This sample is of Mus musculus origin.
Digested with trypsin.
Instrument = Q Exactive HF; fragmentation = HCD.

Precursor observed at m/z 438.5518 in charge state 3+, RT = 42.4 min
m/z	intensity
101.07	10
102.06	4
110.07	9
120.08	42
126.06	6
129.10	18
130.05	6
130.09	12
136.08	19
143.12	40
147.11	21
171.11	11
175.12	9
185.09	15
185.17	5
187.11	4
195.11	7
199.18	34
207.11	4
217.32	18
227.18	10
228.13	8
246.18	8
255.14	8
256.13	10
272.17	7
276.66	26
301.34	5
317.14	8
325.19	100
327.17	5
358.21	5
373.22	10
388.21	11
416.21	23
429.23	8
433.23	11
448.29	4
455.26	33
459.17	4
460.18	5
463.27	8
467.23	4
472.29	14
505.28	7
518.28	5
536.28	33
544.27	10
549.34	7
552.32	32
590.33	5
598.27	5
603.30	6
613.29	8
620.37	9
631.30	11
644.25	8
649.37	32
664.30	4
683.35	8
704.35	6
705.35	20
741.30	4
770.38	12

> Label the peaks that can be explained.
- y1 +R, 175.12
- y2 +P, 272.17
- y3 +T, 373.22
- y4 +Y, 536.28
- y5 +F, 683.35
- y6 +S, 770.38
- b3 +RCG, 317.14
- b4 +V, 416.21
- b5 +Q, 544.27
- b6 +S, 631.30
- y2-NH3, 255.14
- y4-H2O, 518.28
- b6-H2O, 613.29
- a4, 388.21
- imm. Q, 101.07
- imm. F, 120.08
- imm. Y, 136.08

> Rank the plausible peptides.
1. RCGVQSFYTPR	99%

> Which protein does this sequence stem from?
Centromere protein V (Cenpv, Q9CXS4), residues 195 to 205.

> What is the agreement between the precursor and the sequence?
The theoretical m/z is 438.5522, which gives an error of -0.8 ppm.

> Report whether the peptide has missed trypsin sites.
1, namely after R1.

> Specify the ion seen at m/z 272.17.
The identity of the m/z 272.17 peak is y2: the last 2 residues (PR), charge 1+.